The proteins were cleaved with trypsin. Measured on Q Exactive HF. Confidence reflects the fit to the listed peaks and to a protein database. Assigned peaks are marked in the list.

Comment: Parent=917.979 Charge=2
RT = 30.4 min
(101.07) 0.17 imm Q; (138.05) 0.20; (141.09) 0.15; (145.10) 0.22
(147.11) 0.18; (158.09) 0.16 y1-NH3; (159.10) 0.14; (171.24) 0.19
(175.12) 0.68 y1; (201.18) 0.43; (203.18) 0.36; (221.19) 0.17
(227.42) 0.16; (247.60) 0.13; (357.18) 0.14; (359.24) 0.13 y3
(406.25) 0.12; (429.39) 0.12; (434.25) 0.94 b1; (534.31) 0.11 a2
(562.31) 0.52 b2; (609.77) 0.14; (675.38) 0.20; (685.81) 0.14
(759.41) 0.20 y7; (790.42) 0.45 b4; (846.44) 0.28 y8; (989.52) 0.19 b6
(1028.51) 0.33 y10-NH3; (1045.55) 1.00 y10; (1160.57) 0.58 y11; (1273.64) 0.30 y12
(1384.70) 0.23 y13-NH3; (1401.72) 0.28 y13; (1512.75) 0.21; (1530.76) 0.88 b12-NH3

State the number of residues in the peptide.
Residues: 14.

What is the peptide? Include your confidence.
1) [iTRAQ8plex]-EQLDQASSANQALR - 99%

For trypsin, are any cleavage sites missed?
Zero.

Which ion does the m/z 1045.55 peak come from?
m/z 1045.55 = y10; the last 10 residues (QASSANQALR), charge 1+.

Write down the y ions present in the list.
y1, y3, y7, y8, y10, y11, y12 and y13.